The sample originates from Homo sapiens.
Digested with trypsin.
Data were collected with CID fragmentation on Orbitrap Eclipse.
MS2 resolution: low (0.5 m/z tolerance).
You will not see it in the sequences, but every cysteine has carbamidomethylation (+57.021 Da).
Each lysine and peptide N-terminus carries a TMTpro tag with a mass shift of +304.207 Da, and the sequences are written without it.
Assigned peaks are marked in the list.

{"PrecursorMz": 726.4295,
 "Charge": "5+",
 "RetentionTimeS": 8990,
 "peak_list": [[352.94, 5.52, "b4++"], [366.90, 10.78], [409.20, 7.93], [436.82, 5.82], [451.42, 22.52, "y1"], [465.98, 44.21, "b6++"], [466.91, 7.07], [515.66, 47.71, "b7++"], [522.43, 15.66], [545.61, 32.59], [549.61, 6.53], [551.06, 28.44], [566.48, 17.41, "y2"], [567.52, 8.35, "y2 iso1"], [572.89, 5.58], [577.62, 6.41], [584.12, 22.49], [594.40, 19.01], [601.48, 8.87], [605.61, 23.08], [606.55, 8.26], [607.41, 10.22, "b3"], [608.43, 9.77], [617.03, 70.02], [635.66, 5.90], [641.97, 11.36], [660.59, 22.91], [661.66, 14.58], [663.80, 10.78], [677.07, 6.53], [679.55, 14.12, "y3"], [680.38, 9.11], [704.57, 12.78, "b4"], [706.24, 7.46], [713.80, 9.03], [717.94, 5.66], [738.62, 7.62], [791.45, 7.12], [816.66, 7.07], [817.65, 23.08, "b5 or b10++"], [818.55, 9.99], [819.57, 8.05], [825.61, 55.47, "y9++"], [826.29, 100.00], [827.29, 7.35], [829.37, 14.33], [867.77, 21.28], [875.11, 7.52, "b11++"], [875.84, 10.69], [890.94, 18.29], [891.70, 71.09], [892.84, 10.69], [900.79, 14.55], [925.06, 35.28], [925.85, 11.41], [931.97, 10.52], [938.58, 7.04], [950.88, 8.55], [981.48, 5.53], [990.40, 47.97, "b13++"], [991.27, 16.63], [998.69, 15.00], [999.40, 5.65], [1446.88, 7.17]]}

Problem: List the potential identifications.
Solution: SNTPILVDGKDVMPEVNKVLDK
Probability: 99%

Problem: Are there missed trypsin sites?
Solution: Cleavage did not occur after K10 and K18; the total is 2.